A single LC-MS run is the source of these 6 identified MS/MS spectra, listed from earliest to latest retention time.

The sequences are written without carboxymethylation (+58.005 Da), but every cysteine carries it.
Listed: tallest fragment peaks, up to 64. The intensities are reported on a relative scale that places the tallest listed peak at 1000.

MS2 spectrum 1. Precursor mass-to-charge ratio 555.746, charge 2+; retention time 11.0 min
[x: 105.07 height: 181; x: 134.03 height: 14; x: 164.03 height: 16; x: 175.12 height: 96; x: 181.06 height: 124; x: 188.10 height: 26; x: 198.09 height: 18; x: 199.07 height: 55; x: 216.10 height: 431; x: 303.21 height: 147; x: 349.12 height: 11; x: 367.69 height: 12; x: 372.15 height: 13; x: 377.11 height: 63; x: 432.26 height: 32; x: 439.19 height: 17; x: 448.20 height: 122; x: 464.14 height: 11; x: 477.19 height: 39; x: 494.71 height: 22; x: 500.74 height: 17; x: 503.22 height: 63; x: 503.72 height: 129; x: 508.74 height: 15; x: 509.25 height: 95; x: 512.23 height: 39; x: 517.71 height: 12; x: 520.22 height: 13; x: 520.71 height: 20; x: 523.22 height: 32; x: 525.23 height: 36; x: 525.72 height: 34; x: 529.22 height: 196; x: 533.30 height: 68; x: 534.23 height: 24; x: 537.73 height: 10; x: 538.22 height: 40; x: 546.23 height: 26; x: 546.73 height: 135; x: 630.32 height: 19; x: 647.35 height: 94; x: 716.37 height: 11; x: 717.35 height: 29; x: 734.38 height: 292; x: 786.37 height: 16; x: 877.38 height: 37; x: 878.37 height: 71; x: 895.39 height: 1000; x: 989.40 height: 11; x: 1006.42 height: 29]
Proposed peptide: SQCSNTEKR
Estimated probability: 0.99
Bond coverage: 8 of 8; Taxon: Homo sapiens; Termini: one end was not made by the enzyme
Interpreted peaks:
- 175.12: y(1)
- 188.10: a(2)
- 198.09: b(2)-H2O
- 199.07: b(2)-NH3
- 216.10: b(2)
- 303.21: y(2)
- 349.12: a(3)
- 367.69: y(6)++
- 377.11: b(3)
- 432.26: y(3)
- 439.19: y(7)-H2O++
- 448.20: y(7)++
- 464.14: b(4)
- 503.22: y(8)-H2O++
- 503.72: y(8)-NH3++
- 512.23: y(8)++
- 533.30: y(4)
- 546.73: parent-H2O++
- 630.32: y(5)-NH3
- 647.35: y(5)
- 716.37: y(6)-H2O
- 717.35: y(6)-NH3
- 734.38: y(6)
- 877.38: y(7)-H2O
- 878.37: y(7)-NH3
- 895.39: y(7)
- 1006.42: y(8)-NH3

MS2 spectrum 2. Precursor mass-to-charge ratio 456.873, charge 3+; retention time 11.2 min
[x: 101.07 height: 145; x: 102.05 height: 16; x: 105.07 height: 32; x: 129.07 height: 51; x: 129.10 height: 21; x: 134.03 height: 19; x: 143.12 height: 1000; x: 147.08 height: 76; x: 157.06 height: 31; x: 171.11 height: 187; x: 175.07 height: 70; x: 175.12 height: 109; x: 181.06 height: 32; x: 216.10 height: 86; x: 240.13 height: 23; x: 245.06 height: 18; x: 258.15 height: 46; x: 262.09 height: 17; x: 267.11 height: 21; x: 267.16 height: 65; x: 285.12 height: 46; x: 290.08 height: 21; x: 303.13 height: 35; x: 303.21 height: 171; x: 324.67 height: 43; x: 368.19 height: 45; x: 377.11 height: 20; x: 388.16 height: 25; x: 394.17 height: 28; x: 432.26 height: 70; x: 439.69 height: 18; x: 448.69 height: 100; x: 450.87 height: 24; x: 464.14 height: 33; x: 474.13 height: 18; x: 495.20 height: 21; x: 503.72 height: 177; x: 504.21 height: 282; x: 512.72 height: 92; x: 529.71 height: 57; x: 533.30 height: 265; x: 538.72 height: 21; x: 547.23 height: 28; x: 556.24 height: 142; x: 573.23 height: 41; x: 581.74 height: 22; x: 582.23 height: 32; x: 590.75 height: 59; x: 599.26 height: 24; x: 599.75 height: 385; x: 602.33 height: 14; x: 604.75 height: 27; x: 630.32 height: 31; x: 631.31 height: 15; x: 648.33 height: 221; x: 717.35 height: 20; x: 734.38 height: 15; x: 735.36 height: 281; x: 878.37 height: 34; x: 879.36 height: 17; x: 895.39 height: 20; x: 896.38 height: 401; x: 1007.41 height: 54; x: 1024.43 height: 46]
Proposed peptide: GLSSQCSN[Deamidated]TEKR
Estimated probability: 0.99
Bond coverage: 10 of 11; Taxon: Homo sapiens
Interpreted peaks:
- 101.07: imm(Q)
- 102.05: imm(E)
- 143.12: a(2)
- 147.08: int SS-CO
- 157.06: int SS-H2O
- 171.11: b(2)
- 175.07: int SS
- 175.12: y(1)
- 216.10: int SQ
- 240.13: b(3)-H2O
- 258.15: b(3)
- 262.09: int QC-CO
- 267.16: y(4)++
- 285.12: int SSQ-H2O
- 290.08: int QC
- 303.13: int SSQ
- 303.21: y(2)
- 324.67: y(5)++
- 368.19: y(6)++
- 377.11: int SQC
- 432.26: y(3)
- 439.69: y(7)-H2O++
- 448.69: y(7)++
- 450.87: parent-H2O+++
- 464.14: int SSQC
- 503.72: y(8)-H2O++
- 504.21: y(8)-NH3++
- 512.72: y(8)++
- 533.30: y(4)
- 547.23: y(9)-H2O++
- 556.24: y(9)++
- 590.75: y(10)-H2O++
- 599.75: y(10)++
- 630.32: y(5)-H2O
- 631.31: y(5)-NH3
- 648.33: y(5)
- 717.35: y(6)-H2O
- 735.36: y(6)
- 878.37: y(7)-H2O
- 896.38: y(7)
- 1007.41: y(8)-NH3
- 1024.43: y(8)

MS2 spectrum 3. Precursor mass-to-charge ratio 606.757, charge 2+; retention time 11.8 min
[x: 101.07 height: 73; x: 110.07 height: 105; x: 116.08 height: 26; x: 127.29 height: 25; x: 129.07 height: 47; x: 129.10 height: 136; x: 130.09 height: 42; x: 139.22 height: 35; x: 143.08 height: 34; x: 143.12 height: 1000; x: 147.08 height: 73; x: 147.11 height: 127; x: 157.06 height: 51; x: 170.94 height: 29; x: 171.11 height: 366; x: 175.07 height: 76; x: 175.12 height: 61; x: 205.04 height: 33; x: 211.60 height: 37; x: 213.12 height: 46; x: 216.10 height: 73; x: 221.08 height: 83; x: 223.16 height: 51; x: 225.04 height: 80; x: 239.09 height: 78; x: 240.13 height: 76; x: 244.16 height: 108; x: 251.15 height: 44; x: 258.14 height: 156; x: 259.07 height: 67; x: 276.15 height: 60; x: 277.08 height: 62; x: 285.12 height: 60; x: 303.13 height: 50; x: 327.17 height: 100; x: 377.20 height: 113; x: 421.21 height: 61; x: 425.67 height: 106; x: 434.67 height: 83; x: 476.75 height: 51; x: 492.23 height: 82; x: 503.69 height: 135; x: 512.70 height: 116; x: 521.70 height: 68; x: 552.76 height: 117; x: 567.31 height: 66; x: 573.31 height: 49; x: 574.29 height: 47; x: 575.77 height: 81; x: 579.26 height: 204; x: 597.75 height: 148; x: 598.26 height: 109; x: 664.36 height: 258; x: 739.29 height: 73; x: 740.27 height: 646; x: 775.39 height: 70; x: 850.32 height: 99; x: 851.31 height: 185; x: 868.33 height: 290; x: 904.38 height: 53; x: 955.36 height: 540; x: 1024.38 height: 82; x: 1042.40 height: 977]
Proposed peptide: GLSSQCSN[Deamidated]TEK
Estimated probability: 0.99
Bond coverage: 9 of 10; Taxon: Homo sapiens
Interpreted peaks:
- 101.07: imm(Q)
- 129.10: y(1)-H2O
- 130.09: y(1)-NH3
- 143.12: a(2)
- 147.08: int SS-CO
- 147.11: y(1)
- 157.06: int SS-H2O
- 171.11: b(2)
- 175.07: int SS
- 216.10: int SQ
- 240.13: b(3)-H2O
- 258.14: b(3)
- 276.15: y(2)
- 285.12: int SSQ-H2O
- 303.13: int SSQ
- 327.17: b(4)-H2O
- 377.20: y(3)
- 425.67: y(7)-H2O++
- 434.67: y(7)++
- 492.23: y(4)
- 512.70: y(9)-H2O++
- 521.70: y(9)++
- 579.26: y(5)
- 597.75: parent-H2O++
- 740.27: y(6)
- 850.32: y(7)-H2O
- 851.31: y(7)-NH3
- 868.33: y(7)
- 955.36: y(8)
- 1024.38: y(9)-H2O
- 1042.40: y(9)

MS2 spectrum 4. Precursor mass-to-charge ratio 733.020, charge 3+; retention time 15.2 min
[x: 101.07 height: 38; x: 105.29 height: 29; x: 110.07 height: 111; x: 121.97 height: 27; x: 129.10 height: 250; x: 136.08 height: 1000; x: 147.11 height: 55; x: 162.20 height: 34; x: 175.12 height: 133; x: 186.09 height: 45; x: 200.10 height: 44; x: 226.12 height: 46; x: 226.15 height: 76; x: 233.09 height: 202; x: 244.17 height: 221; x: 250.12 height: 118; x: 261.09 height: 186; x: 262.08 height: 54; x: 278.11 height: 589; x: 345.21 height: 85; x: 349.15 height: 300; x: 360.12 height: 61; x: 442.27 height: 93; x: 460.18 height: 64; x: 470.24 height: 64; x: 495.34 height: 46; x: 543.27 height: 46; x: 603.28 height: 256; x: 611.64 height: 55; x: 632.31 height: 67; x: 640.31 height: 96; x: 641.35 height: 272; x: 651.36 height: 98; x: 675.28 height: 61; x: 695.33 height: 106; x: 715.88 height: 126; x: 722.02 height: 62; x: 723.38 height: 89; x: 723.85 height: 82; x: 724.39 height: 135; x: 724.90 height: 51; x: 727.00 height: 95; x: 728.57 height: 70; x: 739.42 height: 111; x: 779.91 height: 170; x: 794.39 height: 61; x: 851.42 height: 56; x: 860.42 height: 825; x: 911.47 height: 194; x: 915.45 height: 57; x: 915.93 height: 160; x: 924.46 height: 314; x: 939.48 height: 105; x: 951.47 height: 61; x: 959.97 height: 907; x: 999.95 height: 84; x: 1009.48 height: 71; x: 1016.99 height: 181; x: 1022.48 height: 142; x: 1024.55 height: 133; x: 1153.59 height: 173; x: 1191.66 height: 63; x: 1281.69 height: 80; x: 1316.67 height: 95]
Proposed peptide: YNAQCQETIRVTKPCTPK picked at isotope +1
Estimated probability: 0.99
Bond coverage: 11 of 17; Taxon: Homo sapiens
Interpreted peaks:
- 101.07: imm(Q)
- 129.10: y(1)-H2O
- 136.08: imm(Y)
- 147.11: y(1)
- 186.09: int NA
- 200.10: int AQ
- 226.15: y(2)-H2O
- 244.17: y(2)
- 250.12: a(2)
- 261.09: b(2)-NH3
- 278.11: b(2)
- 345.21: y(3)
- 349.15: b(3)
- 460.18: b(4)-NH3
- 603.28: y(5)
- 640.31: y(16)+++
- 651.36: y(11)++
- 715.88: y(12)++
- 727.00: parent-NH3+++
- 779.91: y(13)++
- 851.42: y(14)-H2O++
- 860.42: y(14)++
- 915.45: y(15)-H2O++
- 915.93: y(15)-NH3++
- 924.46: y(15)++
- 959.97: y(16)++
- 1016.99: y(17)++

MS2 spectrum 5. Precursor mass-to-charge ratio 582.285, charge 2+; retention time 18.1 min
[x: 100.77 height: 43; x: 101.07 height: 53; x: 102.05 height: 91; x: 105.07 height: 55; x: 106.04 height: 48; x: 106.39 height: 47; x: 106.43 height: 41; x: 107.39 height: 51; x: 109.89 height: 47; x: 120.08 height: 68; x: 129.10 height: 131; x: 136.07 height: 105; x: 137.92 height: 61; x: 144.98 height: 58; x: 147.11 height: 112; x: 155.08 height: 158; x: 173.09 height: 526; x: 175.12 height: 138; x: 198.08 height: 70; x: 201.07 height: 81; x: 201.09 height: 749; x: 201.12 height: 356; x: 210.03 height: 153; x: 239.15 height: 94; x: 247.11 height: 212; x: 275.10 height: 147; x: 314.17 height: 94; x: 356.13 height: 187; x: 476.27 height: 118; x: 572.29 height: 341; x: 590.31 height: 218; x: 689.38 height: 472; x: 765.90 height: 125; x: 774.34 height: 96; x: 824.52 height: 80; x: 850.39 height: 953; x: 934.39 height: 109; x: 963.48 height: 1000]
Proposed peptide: AELCVNSLEK
Estimated probability: 0.99
Bond coverage: 6 of 9; Taxon: Homo sapiens; Termini: one end was not made by the enzyme
Interpreted peaks:
- 102.05: imm(E)
- 129.10: y(1)-H2O
- 147.11: y(1)
- 173.09: a(2)
- 201.09: b(2)
- 201.12: int SL
- 247.11: int LC-CO
- 275.10: int LC
- 314.17: b(3)
- 476.27: y(4)
- 572.29: y(5)-H2O
- 590.31: y(5)
- 689.38: y(6)
- 850.39: y(7)
- 963.48: y(8)

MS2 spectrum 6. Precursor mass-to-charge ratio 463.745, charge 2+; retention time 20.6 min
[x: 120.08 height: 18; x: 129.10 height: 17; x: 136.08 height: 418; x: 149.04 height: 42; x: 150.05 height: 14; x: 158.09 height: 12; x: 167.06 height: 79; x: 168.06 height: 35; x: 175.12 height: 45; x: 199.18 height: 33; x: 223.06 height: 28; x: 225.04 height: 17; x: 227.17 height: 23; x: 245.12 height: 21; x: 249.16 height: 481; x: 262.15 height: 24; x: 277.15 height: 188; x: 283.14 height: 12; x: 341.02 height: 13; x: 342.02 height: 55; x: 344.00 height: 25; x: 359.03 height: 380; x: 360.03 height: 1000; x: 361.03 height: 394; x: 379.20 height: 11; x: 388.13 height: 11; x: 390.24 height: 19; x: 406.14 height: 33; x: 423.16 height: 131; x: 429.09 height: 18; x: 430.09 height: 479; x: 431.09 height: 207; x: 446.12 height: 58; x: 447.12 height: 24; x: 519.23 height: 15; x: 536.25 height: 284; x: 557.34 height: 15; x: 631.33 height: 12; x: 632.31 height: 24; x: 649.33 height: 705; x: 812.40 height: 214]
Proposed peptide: LYLLCSR picked at isotope +1
Estimated probability: 0.99
Bond coverage: 6 of 6; Taxon: Homo sapiens
Interpreted peaks:
- 136.08: imm(Y)
- 158.09: y(1)-NH3
- 175.12: y(1)
- 199.18: int LL-CO
- 227.17: int LL
- 245.12: y(2)-NH3
- 249.16: a(2)
- 262.15: y(2)
- 277.15: b(2)
- 390.24: b(3)
- 406.14: y(3)-NH3
- 423.16: y(3)
- 519.23: y(4)-NH3
- 536.25: y(4)
- 631.33: y(5)-H2O
- 632.31: y(5)-NH3
- 649.33: y(5)
- 812.40: y(6)

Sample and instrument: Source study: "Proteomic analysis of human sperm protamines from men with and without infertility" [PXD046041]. Origin (species): Homo sapiens. The study assesses protamine isoforms and post-translational modifications in human sperm to find how they differ in infertile men with reduced sperm motility or low sperm count. Sperm from fertile normozoospermic men, infertile asthenozoospermic men and infertile oligoasthenoteratozoospermic men were analysed by top-down and bottom-up LC-MS. These bottom-up runs digest gel-isolated protamine bands with trypsin, chymotrypsin or elastase. Digestion of the proteins employed trypsin. What were the spectra measured on? Orbitrap Fusion Lumos.